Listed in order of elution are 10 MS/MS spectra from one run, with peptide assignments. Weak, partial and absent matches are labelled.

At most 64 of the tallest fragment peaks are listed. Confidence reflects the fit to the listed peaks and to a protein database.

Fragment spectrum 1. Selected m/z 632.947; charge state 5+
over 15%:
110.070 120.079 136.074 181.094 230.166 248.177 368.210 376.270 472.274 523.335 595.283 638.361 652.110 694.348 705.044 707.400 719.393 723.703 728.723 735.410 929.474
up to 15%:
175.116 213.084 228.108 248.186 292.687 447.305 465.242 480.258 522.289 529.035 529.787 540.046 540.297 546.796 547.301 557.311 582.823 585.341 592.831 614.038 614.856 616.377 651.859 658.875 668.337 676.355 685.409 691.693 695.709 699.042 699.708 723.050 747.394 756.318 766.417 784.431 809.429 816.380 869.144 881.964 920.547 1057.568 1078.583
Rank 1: [TMT6plex]-RIADEN[Deamidated]GK[TMT6plex]PRPAFSNALEPDFK[TMT6plex] (confidence 0.85); another sequence or form (confidence 0.15)
Formula: C133[13C]12H229N34[15N]3O41 | Protein: Dystroglycan 1 (Dag1, Q62165)
Interpreted peaks: {"y1": 376.270, "y2": 523.335, "y3": 638.361, "y4": 735.410, "y4^2": 368.210, "b4": 685.409, "b6": 929.474, "b6^2": 465.242, "b15^3": 705.044, "b16^3": 728.723, "b17^3": 766.417, "b18^3": 809.429, "Imm-F": 120.079, "whole tag": 230.166}

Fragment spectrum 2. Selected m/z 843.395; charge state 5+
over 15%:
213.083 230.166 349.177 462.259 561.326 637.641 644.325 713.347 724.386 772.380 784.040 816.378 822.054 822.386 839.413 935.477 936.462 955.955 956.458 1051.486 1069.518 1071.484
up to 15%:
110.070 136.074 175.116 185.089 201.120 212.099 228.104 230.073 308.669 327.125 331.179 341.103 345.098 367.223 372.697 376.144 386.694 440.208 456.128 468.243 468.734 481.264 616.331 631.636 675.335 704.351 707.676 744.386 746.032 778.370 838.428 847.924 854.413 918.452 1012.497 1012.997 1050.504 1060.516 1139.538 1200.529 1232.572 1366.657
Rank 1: [TMT6plex]-HGGYQPSDEHK[TMT6plex]TDLNPDNLQGGDDLDPN[Deamidated]YVLSSR (confidence 0.90)
Formula: C174[13C]8H276N48[15N]2O65 | Protein: Creatine kinase B-type (Ckb, Q04447)
Interpreted peaks: {"y1": 175.116, "y3": 349.177, "y4": 462.259, "y5": 561.326, "y6": 724.386, "y7": 839.413, "y8": 936.462, "y8^2": 468.734, "y9": 1051.486, "b1": 367.223, "b3": 481.264, "b4": 644.325, "b5": 772.380, "b5^2": 386.694, "b7": 956.458, "b8": 1071.484, "b9": 1200.529, "b11^2": 847.924, "b13^2": 955.955, "b13^3": 637.641, "b14^2": 1012.497, "b14^3": 675.335, "b15^2": 1069.518, "b15^3": 713.347, "b17^3": 784.040, "b18^2": 1232.572, "b18^3": 822.054, "y7-NH3": 822.386, "y8-H2O": 918.452, "b15-H2O^2": 1060.516, "a4": 616.331, "a5": 744.386, "internal PS": 185.089, "internal LS": 201.120, "internal NP": 212.099, "internal PD": 213.083, "internal DN": 230.073, "internal NPD": 327.125, "internal GGDD": 345.098, "internal PN[Deamidated]Y": 376.144, "internal DLNP": 440.208, "Imm-H": 110.070, "Imm-Y": 136.074, "whole tag": 230.166, "b14^2 13C": 1012.997}

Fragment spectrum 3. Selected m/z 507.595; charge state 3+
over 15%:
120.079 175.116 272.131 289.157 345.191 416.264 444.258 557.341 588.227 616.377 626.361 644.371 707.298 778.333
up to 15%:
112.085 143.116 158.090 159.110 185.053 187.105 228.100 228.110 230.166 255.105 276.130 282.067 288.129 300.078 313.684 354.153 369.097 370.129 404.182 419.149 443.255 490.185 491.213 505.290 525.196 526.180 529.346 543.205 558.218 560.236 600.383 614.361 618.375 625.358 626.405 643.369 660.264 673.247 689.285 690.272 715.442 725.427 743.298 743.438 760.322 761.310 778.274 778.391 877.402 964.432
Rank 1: [TMT6plex]-DVLSVAFS[Dehydrated]SDNR (confidence 0.85); [TMT6plex]-DVLSVAFSS[Dehydrated]DNR (confidence 0.05)
The fragments leave the site open.
Formula: C63[13C]4H106N17[15N]O22 | Protein: Small ribosomal subunit protein RACK1 (Rack1, P68040)
Interpreted peaks, taking the likeliest candidate: {"y1": 175.116, "y2": 289.157, "y3": 404.182, "y4": 491.213, "y5": 560.236, "y6": 707.298, "y6^2": 354.153, "y7": 778.333, "y8": 877.402, "y9": 964.432, "b1": 345.191, "b2": 444.258, "b3": 557.341, "b4": 644.371, "b5": 743.438, "y1-NH3": 158.090, "y2-NH3": 272.131, "y5-NH3": 543.205, "y6-H2O": 689.285, "y6-NH3": 690.272, "y7-H2O": 760.322, "y7-NH3": 761.310, "b4-H2O": 626.361, "b5-H2O": 725.427, "a2": 416.264, "a3": 529.346, "a4": 616.377, "a5": 715.442, "internal SV-CO": 159.110, "internal SV": 187.105, "internal AFS[Dehydrated]": 288.129, "internal FS[Dehydrated]SD": 419.149, "Imm-R-NH3": 112.085, "Imm-F": 120.079, "whole tag": 230.166}

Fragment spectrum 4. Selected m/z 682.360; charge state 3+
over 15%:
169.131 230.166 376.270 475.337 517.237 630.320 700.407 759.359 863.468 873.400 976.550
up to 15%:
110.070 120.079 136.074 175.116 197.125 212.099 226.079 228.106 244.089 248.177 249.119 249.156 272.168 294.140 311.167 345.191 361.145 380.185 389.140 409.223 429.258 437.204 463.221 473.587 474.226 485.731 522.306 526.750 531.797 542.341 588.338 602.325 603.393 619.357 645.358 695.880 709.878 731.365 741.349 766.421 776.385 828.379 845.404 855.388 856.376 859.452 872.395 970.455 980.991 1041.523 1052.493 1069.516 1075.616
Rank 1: [TMT6plex]-DGDLENPVLYN[Ammonia-loss]GAVK[TMT6plex] (confidence 0.75); another sequence or form (confidence 0.25)
Interpreted peaks: {"y1": 376.270, "y2": 475.337, "y4": 603.393, "y5": 700.407, "y6": 863.468, "y7": 976.550, "y8": 1075.616, "b1": 345.191, "b3": 517.237, "b4": 630.320, "b5": 759.359, "b6": 873.400, "b7": 970.455, "b8": 1069.516, "b5-H2O": 741.349, "b6-H2O": 855.388, "b6-NH3": 856.376, "b8-NH3": 1052.493, "a4": 602.325, "a5": 731.365, "a6": 845.404, "a8": 1041.523, "internal PV-CO": 169.131, "internal PV": 197.125, "internal NP": 212.099, "internal N[Ammonia-loss]GA": 226.079, "internal EN": 244.089, "internal NPV": 311.167, "internal YN[Ammonia-loss]GA": 389.140, "Imm-Y": 136.074, "whole tag": 230.166}

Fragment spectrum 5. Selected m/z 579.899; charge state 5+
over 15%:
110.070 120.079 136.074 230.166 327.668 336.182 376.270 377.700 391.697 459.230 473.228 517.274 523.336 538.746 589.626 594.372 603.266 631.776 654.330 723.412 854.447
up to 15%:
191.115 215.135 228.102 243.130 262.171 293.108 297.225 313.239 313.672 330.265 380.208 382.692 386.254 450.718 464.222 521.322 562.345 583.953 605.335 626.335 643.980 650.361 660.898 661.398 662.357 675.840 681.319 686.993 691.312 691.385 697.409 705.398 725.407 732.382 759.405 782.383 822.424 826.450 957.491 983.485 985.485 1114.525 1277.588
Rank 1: [TMT6plex]-TADHQYMEGFK[TMT6plex]YELEAFK[TMT6plex] selected as M+1 (confidence 0.99)
Formula: C125[13C]12H203N26[15N]3O37S | Protein: Hsp90 co-chaperone Cdc37 (Cdc37, Q61081)
Interpreted peaks: {"y1": 376.270, "y2": 523.336, "y2^2": 262.171, "y3": 594.372, "y4": 723.412, "b3": 517.274, "b4": 654.330, "b4^2": 327.668, "b5": 782.383, "b5^2": 391.697, "b6^2": 473.228, "b7^2": 538.746, "b8^2": 603.266, "b9^2": 631.776, "b11^3": 589.626, "b12^3": 643.980, "b13^3": 686.993, "y4-H2O": 705.398, "b5-H2O^2": 382.692, "b6-H2O^2": 464.222, "a4": 626.335, "internal EL-CO": 215.135, "internal EL": 243.130, "internal YE": 293.108, "internal K[TMT6plex]Y": 521.322, "internal GFK[TMT6plex]": 562.345, "internal K[TMT6plex]YE": 650.361, "internal EGFK[TMT6plex]": 691.385, "internal GFK[TMT6plex]Y": 725.407, "Imm-H": 110.070, "Imm-F": 120.079, "Imm-Y": 136.074, "whole tag": 230.166}

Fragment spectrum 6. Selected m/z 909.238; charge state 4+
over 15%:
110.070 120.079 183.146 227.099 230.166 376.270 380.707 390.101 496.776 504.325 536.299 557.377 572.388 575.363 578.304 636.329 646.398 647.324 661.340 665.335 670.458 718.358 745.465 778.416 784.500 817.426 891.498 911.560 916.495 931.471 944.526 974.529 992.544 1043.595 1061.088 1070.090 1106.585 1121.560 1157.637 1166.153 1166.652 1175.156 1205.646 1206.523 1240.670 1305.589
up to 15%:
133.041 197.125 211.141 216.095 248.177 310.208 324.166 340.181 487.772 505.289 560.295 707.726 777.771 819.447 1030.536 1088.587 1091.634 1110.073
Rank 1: [TMT6plex]-SNFSLLTNVPIPSNK[TMT6plex]RS[Phospho]PLGGPPSVC[Carbamidomethyl]K[TMT6plex] (confidence 0.85); [TMT6plex]-SNFSLLTNVPIPS[Phospho]NK[TMT6plex]RSPLGGPPSVC[Carbamidomethyl]K[TMT6plex] (confidence 0.10)
The fragments leave the site open.
Formula: C150[13C]12H269N39[15N]3O47PS | Protein: 3',5'-cyclic-AMP phosphodiesterase 4A (Pde4a, O89084)
Interpreted peaks, taking the likeliest candidate: {"y1": 376.270, "y2": 536.299, "y5": 819.447, "y6": 916.495, "y8": 1030.536, "y10": 1240.670, "y16^2": 1110.073, "b3": 578.304, "b4": 665.335, "b5": 778.416, "b6": 891.498, "b7": 992.544, "b8": 1106.585, "b9": 1205.646, "y16-H3PO4^2": 1061.088, "y18-H3PO4^2": 1166.153, "b3-H2O": 560.295, "b4-H2O": 647.324, "b7-H2O": 974.529, "internal VPI": 310.208, "Imm-F": 120.079, "Imm-C(cam)": 133.041, "whole tag": 230.166, "y18-H3PO4^2 13C": 1166.652}

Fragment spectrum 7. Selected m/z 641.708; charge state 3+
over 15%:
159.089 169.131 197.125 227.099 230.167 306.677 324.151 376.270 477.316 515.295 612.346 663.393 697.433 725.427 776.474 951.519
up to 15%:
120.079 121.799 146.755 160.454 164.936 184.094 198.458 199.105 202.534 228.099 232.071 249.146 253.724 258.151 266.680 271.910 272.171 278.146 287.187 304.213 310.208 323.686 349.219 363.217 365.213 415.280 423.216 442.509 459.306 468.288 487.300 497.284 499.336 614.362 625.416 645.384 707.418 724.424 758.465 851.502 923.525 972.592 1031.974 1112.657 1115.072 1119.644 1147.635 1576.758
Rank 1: [TMT6plex]-GK[Succinyl]PLPEPVLWTK[TMT6plex] (confidence 0.90)
Formula: C86[13C]8H149N17[15N]2O23 | Protein: Cell adhesion molecule 2 (Cadm2, Q8BLQ9)
Interpreted peaks: {"y1": 376.270, "y2": 477.316, "y3": 663.393, "y4": 776.474, "y6": 972.592, "b1": 287.187, "b2": 515.295, "b2^2": 258.151, "b3": 612.346, "b3^2": 306.677, "b4": 725.427, "b4^2": 363.217, "b6": 951.519, "b8": 1147.635, "y2-H2O": 459.306, "y3-H2O": 645.384, "y3-NH3^2": 323.686, "y4-H2O": 758.465, "b2-H2O": 497.284, "b2-H2O^2": 249.146, "b4-H2O": 707.418, "a2": 487.300, "a4": 697.433, "a6": 923.525, "a8": 1119.644, "internal PV-CO": 169.131, "internal PV": 197.125, "internal PE-CO": 199.105, "internal PE": 227.099, "internal PVL": 310.208, "internal PEP": 324.151, "internal PEPV": 423.216, "Imm-W": 159.089, "whole tag": 230.167}

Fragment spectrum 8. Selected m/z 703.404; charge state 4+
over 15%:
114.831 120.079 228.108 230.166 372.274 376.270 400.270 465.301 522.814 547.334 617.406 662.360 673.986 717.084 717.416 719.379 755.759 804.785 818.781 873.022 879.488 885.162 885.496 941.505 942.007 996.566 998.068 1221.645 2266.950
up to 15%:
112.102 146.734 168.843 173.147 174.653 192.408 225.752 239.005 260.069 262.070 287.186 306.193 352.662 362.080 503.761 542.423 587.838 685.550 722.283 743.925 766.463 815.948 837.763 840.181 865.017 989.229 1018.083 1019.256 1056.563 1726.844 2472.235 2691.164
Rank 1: [TMT6plex]-GIFN[Deamidated]GFSITLK[TMT6plex]EDGVRGLAK[TMT6plex] (confidence 0.90)
Formula: C120[13C]12H215N28[15N]3O35 | Protein: Solute carrier family 25 member 3 (Slc25a3, Q8VEM8)
Interpreted peaks: {"y1": 376.270, "y4": 617.406, "y7^2": 465.301, "y8^2": 522.814, "y12^2": 873.022, "y16^3": 717.084, "b1": 287.186, "b2": 400.270, "b3": 547.334, "b4": 662.360, "b5": 719.379, "b13^2": 941.505, "a2": 372.274, "Imm-F": 120.079, "whole tag": 230.166, "b13^2 13C": 942.007}

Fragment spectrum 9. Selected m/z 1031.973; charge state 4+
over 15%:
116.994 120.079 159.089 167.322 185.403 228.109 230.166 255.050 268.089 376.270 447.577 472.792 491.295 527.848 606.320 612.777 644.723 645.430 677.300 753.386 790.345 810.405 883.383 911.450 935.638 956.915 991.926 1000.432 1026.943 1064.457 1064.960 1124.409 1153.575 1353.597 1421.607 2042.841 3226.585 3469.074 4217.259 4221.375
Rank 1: [TMT6plex]-RNDSYTEEEPEWFSAGPTSQSETIELTGFDDK[TMT6plex] selected as M+1 (confidence 0.85); another sequence or form (confidence 0.15)
Formula: C174[13C]8H269N41[15N]2O66 | Protein: Eukaryotic translation initiation factor 4E transporter (Eif4enif1, Q9EST3)
Interpreted peaks: {"y1": 376.270, "y2": 491.295, "y3": 606.320, "y4": 753.386, "y5": 810.405, "y6": 911.450, "y8": 1153.575, "b8^2": 612.777, "b9": 1353.597, "b9^2": 677.300, "b11^2": 790.345, "b12^2": 883.383, "b13^2": 956.915, "b14^2": 1000.432, "b16^2": 1064.457, "b14-NH3^2": 991.926, "b15-H2O^2": 1026.943, "Imm-F": 120.079, "Imm-W": 159.089, "whole tag": 230.166, "b16^2 13C": 1064.960}

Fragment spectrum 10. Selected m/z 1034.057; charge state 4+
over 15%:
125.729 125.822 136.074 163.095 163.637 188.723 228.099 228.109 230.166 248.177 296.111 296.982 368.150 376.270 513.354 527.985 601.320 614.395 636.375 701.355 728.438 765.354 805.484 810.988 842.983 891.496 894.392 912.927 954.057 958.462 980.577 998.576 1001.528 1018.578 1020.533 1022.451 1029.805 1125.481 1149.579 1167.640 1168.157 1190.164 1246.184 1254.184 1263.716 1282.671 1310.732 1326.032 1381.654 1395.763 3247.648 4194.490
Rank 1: [TMT6plex]-IGITNYEEYSLIQETIEEK[TMT6plex]K[TMT6plex]EEGTGTLK[TMT6plex] selected as M+1 (confidence 0.90)
Formula: C173[13C]16H307N37[15N]4O60 | Protein: Talin-2 (Tln2, Q71LX4)
Interpreted peaks: {"y1": 376.270, "y6": 805.484, "y11^2": 954.057, "y11^3": 636.375, "y12^2": 1018.578, "y15^2": 1190.164, "y16^2": 1254.184, "y17^2": 1310.732, "b3": 513.354, "b4": 614.395, "b5": 728.438, "b6": 891.496, "b7": 1020.533, "b8": 1149.579, "b10-H2O": 1381.654, "Imm-Y": 136.074, "whole tag": 230.166}

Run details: The sample comes from Mus musculus. Experimental condition: run type: fraction series; material: striatum; mixed conditions: vehicle + L-dopa and sitagliptin + L-dopa; fraction: fraction 03. Cleaved with trypsin. Data were collected with HCD fragmentation on Orbitrap Exploris 240.